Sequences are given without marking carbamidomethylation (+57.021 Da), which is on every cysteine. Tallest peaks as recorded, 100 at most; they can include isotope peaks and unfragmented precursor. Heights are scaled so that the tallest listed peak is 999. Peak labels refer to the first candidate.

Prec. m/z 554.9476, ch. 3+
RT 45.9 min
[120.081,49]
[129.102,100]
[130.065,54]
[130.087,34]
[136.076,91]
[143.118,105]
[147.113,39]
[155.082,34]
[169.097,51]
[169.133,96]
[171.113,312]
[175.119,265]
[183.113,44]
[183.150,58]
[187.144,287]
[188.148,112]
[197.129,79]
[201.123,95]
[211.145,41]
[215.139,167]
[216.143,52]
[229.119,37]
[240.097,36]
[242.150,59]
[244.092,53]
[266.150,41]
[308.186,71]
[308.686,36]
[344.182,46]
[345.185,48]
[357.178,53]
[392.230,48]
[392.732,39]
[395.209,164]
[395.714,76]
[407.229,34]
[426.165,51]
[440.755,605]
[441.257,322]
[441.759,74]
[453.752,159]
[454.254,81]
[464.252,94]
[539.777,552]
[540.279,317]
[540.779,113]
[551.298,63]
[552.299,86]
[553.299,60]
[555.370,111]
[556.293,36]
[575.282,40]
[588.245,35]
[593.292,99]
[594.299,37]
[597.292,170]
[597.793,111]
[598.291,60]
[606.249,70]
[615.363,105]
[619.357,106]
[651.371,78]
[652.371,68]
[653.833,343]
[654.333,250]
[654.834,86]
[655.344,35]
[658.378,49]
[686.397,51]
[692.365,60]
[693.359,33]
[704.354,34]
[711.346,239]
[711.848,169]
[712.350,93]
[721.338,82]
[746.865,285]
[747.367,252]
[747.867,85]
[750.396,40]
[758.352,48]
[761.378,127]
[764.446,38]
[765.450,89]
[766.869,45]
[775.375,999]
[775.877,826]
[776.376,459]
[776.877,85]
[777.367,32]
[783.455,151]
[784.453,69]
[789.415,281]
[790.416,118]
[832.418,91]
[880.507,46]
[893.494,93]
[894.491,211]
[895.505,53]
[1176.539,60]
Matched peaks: y1 +R (175.119), y5 (619.357), y6 +M (750.396), y7^2+ +R (453.752), y9^2+ +GD (539.777), y10^2+ +D (597.292), y11^2+ +I (653.833), y12^2+ +D (711.346), y13^2+ +A (746.865), y14^2+ +G (775.375), b2 +LG (171.113), b3 +A (242.150), b4 +D (357.178), y10-NH3 (1176.539), y14-NH3^2+ (766.869), a2 (143.118), internal TV-H2O (183.113), internal TV (201.123), internal DI (229.119), internal GAD (244.092), F immonium (120.081), y7^2+ 13C (454.254), y9^2+ 13C (540.279), y9^2+ 13C2 (540.779), y10^2+ 13C (597.793), y10^2+ 13C2 (598.291), y11^2+ 13C (654.333), y11^2+ 13C2 (654.834), y12^2+ 13C (711.848), y12^2+ 13C2 (712.350), y13^2+ 13C (747.367), y13^2+ 13C2 (747.867), y14^2+ 13C (775.877), y14^2+ 13C2 (776.376), y14^2+ 13C3 (776.877)
Top hit: LGADIDGDRMPFTVR
Probability correct: 99%
PTMs: none | Formula: C71H115N21O23S | Theoretical neutral mass: 1661.8195 Da | Precursor error: +0.9 ppm | Share of listed intensity explained: 55% | Cleavages seen: 10 of 14 | Protein: 3-phosphoshikimate 1-carboxyvinyltransferase (aroA, Q0RD35) | Organism: Frankia alni | Measured neutral mass: 1661.821 Da

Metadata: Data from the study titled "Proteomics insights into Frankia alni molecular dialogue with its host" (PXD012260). The sample under study is from Frankia alni ACN14a. Experimental condition: strain: ACN14a. Enzymatic digestion was performed using trypsin. Measurements were performed with Q Exactive as the instrument.